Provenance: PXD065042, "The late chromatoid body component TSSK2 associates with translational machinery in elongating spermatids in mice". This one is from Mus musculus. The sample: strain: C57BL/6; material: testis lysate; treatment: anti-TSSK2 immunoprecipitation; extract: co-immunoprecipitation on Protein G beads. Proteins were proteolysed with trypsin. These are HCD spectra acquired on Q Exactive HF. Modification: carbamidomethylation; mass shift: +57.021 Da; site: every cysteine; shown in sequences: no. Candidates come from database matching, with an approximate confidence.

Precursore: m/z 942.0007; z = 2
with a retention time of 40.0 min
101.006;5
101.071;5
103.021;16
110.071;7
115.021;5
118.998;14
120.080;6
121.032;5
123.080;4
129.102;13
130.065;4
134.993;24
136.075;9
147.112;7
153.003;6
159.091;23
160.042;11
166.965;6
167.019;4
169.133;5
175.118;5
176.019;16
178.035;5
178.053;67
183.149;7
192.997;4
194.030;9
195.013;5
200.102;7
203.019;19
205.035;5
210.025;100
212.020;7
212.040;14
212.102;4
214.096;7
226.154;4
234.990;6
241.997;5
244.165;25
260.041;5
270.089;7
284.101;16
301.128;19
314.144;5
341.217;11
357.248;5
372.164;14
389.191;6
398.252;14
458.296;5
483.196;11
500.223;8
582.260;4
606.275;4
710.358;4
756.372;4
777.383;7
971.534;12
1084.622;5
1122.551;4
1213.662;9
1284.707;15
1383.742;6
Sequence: WNAQVAEIAEELATLPK (99%)
PTMs: none; Calculated mass: 1881.9836 Da; Matched intensity: 29%; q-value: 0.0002; Taxon: Mus musculus
Fragment assignments:
147.112: y1+
244.165: y2+
357.248: y3+
458.296: y4+
971.534: y9+
1084.622: y10+
1213.662: y11+
1284.707: y12+
301.128: b2+
372.164: b3+
500.223: b4+
129.102: y1-H2O+
226.154: y2-H2O+
284.101: b2-NH3+
483.196: b4-NH3+
582.260: b5-NH3+
314.144: internal NAQ
101.071: imm Q
159.091: imm W